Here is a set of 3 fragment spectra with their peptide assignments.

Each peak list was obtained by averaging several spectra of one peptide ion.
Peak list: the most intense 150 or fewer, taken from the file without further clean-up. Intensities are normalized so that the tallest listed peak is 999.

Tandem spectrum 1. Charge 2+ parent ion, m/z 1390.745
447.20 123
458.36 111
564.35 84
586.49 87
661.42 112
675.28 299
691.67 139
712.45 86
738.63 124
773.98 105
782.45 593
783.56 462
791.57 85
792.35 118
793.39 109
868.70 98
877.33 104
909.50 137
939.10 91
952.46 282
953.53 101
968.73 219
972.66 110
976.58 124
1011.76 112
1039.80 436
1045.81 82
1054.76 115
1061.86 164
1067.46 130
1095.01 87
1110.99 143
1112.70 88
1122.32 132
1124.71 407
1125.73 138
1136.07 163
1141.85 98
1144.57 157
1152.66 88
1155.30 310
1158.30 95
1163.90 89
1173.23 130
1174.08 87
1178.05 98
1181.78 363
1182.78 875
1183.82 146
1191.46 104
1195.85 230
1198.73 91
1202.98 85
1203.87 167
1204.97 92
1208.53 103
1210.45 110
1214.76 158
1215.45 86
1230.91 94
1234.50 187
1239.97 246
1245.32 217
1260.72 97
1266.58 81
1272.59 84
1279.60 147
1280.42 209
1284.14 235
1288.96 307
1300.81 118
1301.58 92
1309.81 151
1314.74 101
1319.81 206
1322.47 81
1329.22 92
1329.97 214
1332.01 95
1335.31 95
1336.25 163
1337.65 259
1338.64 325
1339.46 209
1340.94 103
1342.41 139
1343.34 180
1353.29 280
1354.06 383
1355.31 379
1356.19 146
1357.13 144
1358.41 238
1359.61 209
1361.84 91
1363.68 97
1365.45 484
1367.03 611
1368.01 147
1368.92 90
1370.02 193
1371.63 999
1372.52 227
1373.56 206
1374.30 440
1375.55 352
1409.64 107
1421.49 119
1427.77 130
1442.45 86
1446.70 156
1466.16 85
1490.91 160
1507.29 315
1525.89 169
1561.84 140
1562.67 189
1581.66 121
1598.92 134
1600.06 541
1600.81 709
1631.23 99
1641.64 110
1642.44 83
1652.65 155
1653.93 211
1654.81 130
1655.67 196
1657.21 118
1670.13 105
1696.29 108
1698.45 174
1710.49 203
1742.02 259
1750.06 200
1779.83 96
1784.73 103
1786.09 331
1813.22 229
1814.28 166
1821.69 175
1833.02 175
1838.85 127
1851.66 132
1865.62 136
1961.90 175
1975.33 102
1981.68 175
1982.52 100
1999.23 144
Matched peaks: y4 at 458.36, y5 +Q at 586.49, y7 +PV at 782.45, y8 +W at 968.73, y9 +A at 1039.80, y11 +AA at 1181.78, y13 +GD at 1354.06, b9 at 1314.74, b10 +L at 1427.77, b12 +GD at 1600.06, b14 +AA at 1742.02, b16 +AW at 1999.23, b13-NH3 at 1653.93, b13-NH3+i at 1654.81
Candidate: (+304.21)-QIEGHTIC(+57.02)ALGDAAAWPVQGLIR (confidence 0.90)
Modified residues: an iTRAQ 8-plex tag on the N-terminus and carbamidomethylation on C8 | Explained intensity: 13%

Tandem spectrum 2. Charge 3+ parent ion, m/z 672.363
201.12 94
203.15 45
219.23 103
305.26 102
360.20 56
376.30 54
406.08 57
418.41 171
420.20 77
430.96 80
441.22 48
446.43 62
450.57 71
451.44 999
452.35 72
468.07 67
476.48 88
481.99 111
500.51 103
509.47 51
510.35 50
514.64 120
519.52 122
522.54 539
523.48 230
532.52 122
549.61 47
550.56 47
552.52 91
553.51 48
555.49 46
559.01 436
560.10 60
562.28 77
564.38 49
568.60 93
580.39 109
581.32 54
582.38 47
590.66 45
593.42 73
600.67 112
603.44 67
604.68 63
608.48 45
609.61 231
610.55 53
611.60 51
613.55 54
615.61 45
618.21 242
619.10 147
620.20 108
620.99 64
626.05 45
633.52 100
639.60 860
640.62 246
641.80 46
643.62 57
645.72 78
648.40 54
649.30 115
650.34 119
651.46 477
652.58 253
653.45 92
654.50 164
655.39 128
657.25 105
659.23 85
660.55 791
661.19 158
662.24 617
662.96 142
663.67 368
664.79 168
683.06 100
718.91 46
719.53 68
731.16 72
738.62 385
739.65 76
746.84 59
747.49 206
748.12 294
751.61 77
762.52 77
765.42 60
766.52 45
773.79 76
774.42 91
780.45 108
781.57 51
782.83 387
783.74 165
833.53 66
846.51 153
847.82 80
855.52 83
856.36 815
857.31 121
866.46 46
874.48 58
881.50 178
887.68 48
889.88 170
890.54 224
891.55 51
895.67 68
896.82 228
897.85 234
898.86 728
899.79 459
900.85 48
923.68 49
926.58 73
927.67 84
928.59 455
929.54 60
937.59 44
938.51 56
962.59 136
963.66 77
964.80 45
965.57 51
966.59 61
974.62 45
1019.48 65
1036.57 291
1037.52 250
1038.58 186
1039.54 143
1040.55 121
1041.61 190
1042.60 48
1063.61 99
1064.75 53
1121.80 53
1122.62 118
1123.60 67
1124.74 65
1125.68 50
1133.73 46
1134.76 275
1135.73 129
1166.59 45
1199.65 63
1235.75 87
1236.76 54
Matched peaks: y1 +K(+304.21) at 451.44, y2 +A at 522.54, y3 +E at 651.46, y4 +E at 780.45, y5 +T at 881.50, y9^2 at 649.30, b2 +(+304.21)-TI at 519.52, b3 +E at 648.40, b4 +A at 719.53, b5 +N at 833.53, b6 +E at 962.59, b6^2 at 481.99, b7 +T at 1063.61, b7^2 at 532.52, b8 +A at 1134.76, b9 +T at 1235.75, b10^2 +E at 683.06, b11^2 +E at 747.49, b12^2 +A at 782.83, y3-H2O at 633.52, b8-H2O^2 at 559.01, b9-H2O^2 at 609.61, b11-H2O^2 at 738.62, y1+i at 452.35, y2+i at 523.48, y3+i at 652.58, y4+i at 781.57, b6+i at 963.66, b7+i at 1064.75, b8+i at 1135.73, b9+i at 1236.76
Candidate: (+304.21)-TIEANETATEEAK(+304.21) (confidence 0.99)
Modified residues: an iTRAQ 8-plex tag on the N-terminus and an iTRAQ 8-plex tag on K13 | Explained intensity: 29%

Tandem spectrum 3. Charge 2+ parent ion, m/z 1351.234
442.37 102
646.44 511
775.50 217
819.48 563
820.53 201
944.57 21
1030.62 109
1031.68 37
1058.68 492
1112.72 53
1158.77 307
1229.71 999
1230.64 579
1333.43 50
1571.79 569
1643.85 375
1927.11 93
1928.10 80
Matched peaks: y4 at 442.37, y7 +EFT at 819.48, y11 at 1229.71, y15 at 1643.85, y18 +LGI at 1927.11, b3 +(+304.21)-LLD at 646.44, b4 +E at 775.50, b7 +LGI at 1058.68, b12 at 1571.79, y10-H2O at 1112.72, a7 at 1030.62, y7+i at 820.53, y11+i at 1230.64, y18+i at 1928.10
Candidate: (+304.21)-LLDELGIVAEDVPVDEFTPLGR (confidence 0.90)
Modified residues: an iTRAQ 8-plex tag on the N-terminus | Explained intensity: 92%

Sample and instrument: The sample originates from Arabidopsis thaliana. Frag. method: CID. Fragment masses are of low resolution, good to about 0.5 m/z.